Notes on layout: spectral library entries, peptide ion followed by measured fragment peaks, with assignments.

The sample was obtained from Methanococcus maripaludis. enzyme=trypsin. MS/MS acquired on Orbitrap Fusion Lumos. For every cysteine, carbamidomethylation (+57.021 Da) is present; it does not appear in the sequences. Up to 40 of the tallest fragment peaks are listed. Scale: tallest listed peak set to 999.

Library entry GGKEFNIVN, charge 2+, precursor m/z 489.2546
- 845.447: 115 "b8+"
- 746.382: 518 "b7+"
- 732.374: 51
- 729.358: 186 "b7-NH3+"
- 728.374: 84 "b7-H2O+"
- 718.387: 100 "a7+"
- 701.361: 74
- 648.334: 104
- 633.299: 450 "b6+"
- 632.340: 74
- 616.274: 161 "b6-NH3+"
- 519.255: 153 "b5+"
- 469.203: 52
- 418.995: 76
- 391.161: 57 "int EFN"
- 373.694: 55 "b7++"
- 372.186: 115 "b4+"
- 359.697: 185
- 354.177: 68 "b4-H2O+"
- 351.185: 82
- 340.163: 57
- 317.153: 66 "b6++"
- 294.641: 62
- 262.118: 72 "int FN"
- 232.128: 227 "y2+"
- 226.118: 74 "b3-NH3+"
- 225.097: 88
- 215.102: 96 "y2-NH3+"
- 210.025: 46
- 200.139: 57
- 178.321: 118
- 147.112: 60
- 133.060: 999 "y1+"
- 130.085: 59
- 129.102: 260
- 120.080: 168 "F immonium"
- 110.071: 172
- 87.055: 137 "a2+"
- 86.096: 448 "L/I immonium"
- 84.080: 143 "K-NH3 immonium"
Confidence: 0.99